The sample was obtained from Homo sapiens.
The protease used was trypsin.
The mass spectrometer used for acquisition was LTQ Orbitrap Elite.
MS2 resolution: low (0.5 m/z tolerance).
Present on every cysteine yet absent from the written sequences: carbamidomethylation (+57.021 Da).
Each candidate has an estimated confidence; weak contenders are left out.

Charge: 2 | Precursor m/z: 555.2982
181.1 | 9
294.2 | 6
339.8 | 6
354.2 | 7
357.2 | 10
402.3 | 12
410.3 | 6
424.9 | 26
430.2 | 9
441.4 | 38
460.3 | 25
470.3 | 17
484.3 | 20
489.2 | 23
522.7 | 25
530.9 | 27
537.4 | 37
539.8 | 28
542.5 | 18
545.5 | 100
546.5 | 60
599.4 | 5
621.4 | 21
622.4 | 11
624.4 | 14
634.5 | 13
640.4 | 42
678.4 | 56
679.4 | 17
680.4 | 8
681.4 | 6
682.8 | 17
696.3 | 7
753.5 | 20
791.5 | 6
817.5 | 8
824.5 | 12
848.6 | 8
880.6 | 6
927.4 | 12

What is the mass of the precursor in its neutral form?
Applying (m/z − 1.00728) × 2 yields 1108.582 Da.

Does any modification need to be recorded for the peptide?
The answer is yes: a heavy SILAC label on R10.

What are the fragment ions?
* 181.1 = y1 +R[+6.0201]
* 410.3 = y3 +TQ
* 640.4 = y5 +ET
* 753.5 = y6 +I
* 824.5 = y7 +A
* 357.2 = b4
* 470.3 = b5 +I
* 599.4 = b6 +E

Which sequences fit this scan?
VGEAIETTQR[+6.0201]
Chance of being right: 0.99

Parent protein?
Ran-binding protein 10 (RANBP10, Q6VN20), residues 307 to 316.